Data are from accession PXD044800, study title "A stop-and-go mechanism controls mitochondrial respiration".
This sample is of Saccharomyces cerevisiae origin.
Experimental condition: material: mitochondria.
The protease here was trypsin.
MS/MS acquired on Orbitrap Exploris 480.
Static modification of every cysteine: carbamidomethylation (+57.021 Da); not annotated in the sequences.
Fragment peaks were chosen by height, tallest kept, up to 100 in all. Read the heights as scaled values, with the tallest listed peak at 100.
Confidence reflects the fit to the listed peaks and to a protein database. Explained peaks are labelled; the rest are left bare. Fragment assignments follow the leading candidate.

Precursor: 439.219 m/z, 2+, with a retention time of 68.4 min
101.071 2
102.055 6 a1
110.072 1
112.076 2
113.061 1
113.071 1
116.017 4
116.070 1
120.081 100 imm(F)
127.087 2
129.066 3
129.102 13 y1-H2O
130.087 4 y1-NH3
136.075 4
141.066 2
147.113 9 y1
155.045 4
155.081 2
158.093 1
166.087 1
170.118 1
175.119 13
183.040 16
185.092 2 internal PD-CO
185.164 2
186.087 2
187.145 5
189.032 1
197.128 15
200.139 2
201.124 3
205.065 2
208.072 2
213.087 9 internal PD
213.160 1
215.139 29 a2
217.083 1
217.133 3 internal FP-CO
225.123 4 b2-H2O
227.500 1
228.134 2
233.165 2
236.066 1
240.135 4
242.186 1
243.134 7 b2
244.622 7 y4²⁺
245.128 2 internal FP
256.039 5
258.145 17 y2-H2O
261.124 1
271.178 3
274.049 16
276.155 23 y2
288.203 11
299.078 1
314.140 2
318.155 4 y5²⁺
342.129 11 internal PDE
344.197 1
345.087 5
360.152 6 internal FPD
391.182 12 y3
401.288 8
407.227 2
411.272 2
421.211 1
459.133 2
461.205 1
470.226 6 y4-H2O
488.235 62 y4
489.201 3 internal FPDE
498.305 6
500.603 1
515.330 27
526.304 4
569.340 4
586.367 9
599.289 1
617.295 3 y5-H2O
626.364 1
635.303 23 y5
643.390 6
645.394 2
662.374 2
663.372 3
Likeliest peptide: ELFPDEK (confidence 0.98)
Mods: none; Elemental formula: C40H60N8O14; Calculated mass: 876.4229 Da; Source protein: Probable electron transfer flavoprotein-ubiquinone oxidoreductase, mitochondrial (CIR2, Q08822); Residues: 121-127; Species: Saccharomyces cerevisiae; Observed mass: 876.423 Da